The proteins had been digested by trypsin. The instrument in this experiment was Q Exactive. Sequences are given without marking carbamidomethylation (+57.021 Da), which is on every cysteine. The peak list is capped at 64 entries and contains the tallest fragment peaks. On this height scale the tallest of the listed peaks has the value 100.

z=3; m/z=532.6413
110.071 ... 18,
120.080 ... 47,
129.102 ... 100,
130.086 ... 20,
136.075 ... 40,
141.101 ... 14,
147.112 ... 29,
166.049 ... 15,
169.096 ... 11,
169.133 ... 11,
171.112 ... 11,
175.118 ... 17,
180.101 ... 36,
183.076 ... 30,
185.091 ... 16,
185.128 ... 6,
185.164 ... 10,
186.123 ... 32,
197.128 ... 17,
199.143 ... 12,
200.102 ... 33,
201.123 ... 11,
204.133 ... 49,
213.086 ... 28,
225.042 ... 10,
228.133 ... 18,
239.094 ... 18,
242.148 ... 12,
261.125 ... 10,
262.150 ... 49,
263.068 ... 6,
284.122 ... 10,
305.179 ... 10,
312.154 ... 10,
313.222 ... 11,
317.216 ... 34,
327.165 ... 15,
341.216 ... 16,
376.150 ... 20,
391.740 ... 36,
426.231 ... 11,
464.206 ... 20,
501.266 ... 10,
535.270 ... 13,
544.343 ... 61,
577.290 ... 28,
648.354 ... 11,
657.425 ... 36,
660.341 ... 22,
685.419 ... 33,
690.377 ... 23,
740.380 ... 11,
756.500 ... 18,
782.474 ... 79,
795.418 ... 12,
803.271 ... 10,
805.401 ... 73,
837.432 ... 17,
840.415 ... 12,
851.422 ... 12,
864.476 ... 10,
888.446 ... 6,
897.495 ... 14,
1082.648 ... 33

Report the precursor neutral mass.
In daltons, 1594.902, from (m/z − 1.00728) × 3.

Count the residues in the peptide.
The peptide is 16 residues long.

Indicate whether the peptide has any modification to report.
No reportable modification.

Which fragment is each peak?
{"147.112": "y1+ +K", "204.133": "y2+ +G", "317.216": "y3+ +I", "544.343": "y6+ +GAV", "657.425": "y7+ +L", "756.500": "y8+ +V", "1082.648": "y11+ +PTQ", "200.102": "b2+ +AQ", "840.415": "b8+", "129.102": "y1-H2O+", "130.086": "y1-NH3+", "186.123": "y2-H2O+", "183.076": "b2-NH3+", "228.133": "int(GAV)", "242.148": "int(LGA)", "327.165": "int(PTQ)", "341.216": "int(QVL)", "426.231": "int(PTQV)"}

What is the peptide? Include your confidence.
AQEGKPTQVLGAVIGK
Confidence: firm